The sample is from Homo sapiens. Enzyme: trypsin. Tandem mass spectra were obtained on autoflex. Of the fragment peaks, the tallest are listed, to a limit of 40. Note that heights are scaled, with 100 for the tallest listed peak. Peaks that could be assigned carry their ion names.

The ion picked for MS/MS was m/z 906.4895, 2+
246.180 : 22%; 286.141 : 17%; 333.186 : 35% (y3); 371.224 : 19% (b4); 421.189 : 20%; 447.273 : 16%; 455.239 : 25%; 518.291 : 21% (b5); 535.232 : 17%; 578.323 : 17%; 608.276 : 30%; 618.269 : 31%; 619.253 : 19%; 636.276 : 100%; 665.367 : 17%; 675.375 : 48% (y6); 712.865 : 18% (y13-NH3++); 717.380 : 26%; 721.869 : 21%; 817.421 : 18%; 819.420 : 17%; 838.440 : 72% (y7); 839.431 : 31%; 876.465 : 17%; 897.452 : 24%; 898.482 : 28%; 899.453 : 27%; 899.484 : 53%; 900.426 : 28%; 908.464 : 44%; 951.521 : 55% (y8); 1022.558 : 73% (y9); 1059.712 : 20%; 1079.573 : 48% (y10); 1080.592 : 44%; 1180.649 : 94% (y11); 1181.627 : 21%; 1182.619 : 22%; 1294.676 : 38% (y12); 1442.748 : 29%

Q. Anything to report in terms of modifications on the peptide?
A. Modifications to report: none.

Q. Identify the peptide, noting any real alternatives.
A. ASVLFNTGALYTQIGTR - firm

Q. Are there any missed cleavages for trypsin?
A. Count: 0.